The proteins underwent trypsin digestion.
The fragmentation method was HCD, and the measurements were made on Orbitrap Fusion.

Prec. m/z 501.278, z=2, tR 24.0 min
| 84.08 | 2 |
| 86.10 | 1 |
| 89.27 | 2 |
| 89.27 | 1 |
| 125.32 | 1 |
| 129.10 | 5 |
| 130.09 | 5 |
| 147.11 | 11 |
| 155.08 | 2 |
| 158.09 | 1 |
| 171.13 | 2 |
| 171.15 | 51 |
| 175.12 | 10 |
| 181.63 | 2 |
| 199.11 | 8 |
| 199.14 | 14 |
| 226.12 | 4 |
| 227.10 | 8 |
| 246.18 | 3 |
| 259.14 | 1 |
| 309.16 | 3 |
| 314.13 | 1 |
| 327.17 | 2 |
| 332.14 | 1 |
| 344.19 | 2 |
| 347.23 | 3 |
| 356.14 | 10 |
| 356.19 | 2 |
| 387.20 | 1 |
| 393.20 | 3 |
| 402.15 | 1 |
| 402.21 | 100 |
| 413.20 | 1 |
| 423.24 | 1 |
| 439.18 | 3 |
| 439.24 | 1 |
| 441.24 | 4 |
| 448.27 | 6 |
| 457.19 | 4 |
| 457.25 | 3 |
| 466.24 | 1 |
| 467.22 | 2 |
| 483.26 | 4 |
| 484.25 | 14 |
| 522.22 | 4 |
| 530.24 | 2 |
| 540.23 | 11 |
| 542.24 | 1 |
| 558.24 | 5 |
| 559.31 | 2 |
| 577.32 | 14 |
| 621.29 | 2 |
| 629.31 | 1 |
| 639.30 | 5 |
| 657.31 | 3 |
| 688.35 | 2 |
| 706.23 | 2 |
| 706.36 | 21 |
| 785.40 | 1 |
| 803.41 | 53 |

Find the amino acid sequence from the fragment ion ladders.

The precursor ion (m/z 501.278, charge 2+) has a neutral mass of 1000.541 Da.

y ladder as read from the C-terminus, with water plus a proton (19.018) as the base:
y1 147.11: +128.09 = K
y2 246.18: +99.07 = V
y3 347.23: +101.05 = T
y4 448.27: +101.04 = T
y5 577.32: +129.05 = E
y6 706.36: +129.04 = E
y7 803.41: +97.05 = P
Between the last y ion and the whole peptide (MH+): 198.14 = maybe V + V

Putting the steps together: <198.14>PEETTVK. This is not a full sequence.

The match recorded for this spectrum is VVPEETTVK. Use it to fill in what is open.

198.14: VV, 198.137 by calculation
Total: 1000.544 Da calculated, 1000.541 Da from the precursor.

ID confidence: 99%
Annotation:
ion	m/z
imm. K-NH3	84.08
y1-H2O	129.10
y1-NH3	130.09
y1	147.11
a2	171.15
int PE-CO	199.11
b2	199.14
int PE	227.10
y2	246.18
int ETT-H2O	314.13
int ETT	332.14
y3	347.23
int PEE	356.14
y7-H2O²⁺	393.20
y7²⁺	402.21
y4	448.27
int PEET	457.19
int PEETT	558.24
y5-H2O	559.31
y5	577.32
int PEETTV	657.31
y6-H2O	688.35
y6	706.36
y7-H2O	785.40
y7	803.41